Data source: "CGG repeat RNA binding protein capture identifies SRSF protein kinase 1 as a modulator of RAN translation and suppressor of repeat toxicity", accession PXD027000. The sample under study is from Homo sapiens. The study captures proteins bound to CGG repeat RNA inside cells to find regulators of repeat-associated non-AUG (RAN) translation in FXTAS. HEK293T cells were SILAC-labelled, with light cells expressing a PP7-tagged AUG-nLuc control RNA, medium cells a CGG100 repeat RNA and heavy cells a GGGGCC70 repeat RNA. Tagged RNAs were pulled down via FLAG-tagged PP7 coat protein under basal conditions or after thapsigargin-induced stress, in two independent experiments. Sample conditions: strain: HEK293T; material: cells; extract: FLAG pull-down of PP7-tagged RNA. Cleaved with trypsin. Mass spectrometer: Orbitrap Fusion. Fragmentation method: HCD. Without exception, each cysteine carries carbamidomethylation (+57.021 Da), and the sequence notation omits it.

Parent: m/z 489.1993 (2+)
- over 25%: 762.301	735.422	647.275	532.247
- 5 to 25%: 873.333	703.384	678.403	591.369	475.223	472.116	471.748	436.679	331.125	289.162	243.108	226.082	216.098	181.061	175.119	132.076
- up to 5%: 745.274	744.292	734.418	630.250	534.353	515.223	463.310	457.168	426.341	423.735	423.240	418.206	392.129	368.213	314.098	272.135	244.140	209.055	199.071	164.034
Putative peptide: SQDDGGENR (prob. 0.99)
Mass error: -0.6 ppm | Species: Homo sapiens | Stretches of unproven order: S1-Q2
Ion assignments:
175.119	y1
199.071	b2-NH3
216.098	b2
272.135	y2-NH3
289.162	y2
314.098	b3-NH3
331.125	b3
418.206	y3
436.679	y8-H2O^2+
475.223	y4
515.223	y5-NH3
532.247	y5
630.250	y6-NH3
647.275	y6
744.292	y7-H2O
745.274	y7-NH3
762.301	y7
873.333	y8-NH3